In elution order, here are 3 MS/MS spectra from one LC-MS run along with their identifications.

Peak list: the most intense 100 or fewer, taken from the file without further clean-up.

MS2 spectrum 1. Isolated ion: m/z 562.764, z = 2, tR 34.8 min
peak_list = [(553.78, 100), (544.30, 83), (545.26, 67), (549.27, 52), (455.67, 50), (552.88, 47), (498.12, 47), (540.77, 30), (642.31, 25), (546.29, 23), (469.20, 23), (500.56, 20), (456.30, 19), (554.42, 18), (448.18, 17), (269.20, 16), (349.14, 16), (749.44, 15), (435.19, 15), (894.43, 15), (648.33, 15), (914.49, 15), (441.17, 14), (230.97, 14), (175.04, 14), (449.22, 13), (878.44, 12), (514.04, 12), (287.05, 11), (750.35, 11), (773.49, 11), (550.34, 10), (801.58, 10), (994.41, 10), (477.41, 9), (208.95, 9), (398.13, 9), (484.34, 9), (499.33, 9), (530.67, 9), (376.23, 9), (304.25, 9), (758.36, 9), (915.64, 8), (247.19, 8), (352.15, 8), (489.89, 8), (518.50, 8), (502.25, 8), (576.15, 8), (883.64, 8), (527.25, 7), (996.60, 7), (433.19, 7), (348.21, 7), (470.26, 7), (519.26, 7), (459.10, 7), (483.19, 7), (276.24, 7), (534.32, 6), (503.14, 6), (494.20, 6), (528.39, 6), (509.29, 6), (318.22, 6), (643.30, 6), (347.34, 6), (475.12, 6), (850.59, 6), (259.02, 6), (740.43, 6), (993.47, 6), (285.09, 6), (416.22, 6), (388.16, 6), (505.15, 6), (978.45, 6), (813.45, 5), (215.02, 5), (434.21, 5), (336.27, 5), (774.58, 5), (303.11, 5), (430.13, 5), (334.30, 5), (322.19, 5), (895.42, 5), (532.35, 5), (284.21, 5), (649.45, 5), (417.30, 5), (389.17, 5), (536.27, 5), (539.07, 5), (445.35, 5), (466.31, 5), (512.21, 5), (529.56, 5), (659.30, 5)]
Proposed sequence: MDETVTVSSR
ID confidence: 0.99
Peak assignments: 175.04 y1, 349.14 y3, 448.18 y4, 549.27 y5, 648.33 y6, 749.44 y7, 878.44 y8, 993.47 y9, 247.19 b2, 376.23 b3, 576.15 b5, 459.10 b4-H2O, 659.30 b6-H2O, 758.36 b7-H2O, 553.78 p-H2O++, 550.34 y5 iso1, 649.45 y6 iso1

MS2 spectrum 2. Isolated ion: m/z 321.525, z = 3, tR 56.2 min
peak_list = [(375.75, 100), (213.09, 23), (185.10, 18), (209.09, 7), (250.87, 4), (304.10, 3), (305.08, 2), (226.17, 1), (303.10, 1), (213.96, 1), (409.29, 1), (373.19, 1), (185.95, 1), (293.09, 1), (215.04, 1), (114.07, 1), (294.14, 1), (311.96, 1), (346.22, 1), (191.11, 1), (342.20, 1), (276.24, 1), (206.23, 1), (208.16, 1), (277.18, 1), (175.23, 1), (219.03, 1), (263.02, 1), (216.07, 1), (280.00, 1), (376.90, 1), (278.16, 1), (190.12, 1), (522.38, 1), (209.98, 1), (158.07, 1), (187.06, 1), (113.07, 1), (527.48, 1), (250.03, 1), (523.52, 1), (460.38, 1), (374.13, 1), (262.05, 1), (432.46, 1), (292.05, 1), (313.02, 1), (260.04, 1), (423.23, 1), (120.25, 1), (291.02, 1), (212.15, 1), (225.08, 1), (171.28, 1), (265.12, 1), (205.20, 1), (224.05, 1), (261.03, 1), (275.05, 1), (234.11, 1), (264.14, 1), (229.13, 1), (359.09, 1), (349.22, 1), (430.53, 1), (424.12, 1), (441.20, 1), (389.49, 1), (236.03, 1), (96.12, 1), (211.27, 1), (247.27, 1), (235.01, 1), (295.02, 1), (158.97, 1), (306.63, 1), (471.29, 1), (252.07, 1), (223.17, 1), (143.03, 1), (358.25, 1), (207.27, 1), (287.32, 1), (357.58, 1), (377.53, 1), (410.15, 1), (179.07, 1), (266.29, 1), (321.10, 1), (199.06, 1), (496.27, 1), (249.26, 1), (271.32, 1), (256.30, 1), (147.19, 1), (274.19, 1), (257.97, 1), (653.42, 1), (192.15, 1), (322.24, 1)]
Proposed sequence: VIPMIPHR
ID confidence: 0.90
Peak assignments: 375.75 y6++, 250.87 y6+++, 213.09 b2, 185.10 a2

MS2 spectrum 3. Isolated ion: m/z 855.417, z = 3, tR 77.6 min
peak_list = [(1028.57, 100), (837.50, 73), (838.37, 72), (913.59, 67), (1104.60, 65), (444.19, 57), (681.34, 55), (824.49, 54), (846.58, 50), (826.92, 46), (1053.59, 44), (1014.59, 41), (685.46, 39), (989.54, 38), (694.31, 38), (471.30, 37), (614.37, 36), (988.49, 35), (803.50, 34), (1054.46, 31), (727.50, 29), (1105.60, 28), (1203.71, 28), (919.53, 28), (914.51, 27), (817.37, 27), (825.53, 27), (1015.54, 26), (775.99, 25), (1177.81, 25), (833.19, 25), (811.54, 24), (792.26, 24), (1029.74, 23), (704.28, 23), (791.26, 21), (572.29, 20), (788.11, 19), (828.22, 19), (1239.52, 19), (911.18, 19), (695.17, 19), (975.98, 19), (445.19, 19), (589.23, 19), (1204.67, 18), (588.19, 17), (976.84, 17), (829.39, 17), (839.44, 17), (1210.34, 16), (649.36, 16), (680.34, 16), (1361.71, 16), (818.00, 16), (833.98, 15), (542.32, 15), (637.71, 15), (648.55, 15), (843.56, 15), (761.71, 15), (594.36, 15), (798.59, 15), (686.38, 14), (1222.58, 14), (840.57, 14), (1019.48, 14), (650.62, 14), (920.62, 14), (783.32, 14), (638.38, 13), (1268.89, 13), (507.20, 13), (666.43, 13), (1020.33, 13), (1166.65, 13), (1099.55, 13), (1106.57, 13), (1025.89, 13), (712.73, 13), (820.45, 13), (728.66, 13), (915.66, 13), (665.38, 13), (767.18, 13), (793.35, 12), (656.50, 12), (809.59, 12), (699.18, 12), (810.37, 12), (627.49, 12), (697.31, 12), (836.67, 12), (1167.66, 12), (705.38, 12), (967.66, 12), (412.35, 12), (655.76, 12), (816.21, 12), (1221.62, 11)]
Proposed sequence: IGAQNM(+15.99)HFQESGAYTGEISPVALK
ID confidence: 0.90
Peak assignments: 614.37 y6, 727.50 y7, 913.59 y9, 1014.59 y10, 1177.81 y11, 761.71 y15++, 694.31 b13++, 775.99 b14++, 919.53 b17++, 975.98 b18++, 1019.48 b19++, 412.35 y4-H2O, 685.46 b13-H2O++, 728.66 y7 iso1, 914.51 y9 iso1, 1015.54 y10 iso1

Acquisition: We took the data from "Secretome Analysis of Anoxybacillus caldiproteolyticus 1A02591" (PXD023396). The sample was taken from Thermaerobacillus caldiproteolyticus. Secreted proteases of a thermophilic deep-sea hydrothermal vent bacterium were surveyed to understand its role in organic nitrogen degradation. The strain was grown in casein medium and the culture supernatant proteome was analysed in a single run. The enzyme used for digestion was trypsin. Which instrument and fragmentation? LTQ Orbitrap Elite and CID. Fragment m/z values are accurate only to about 0.5.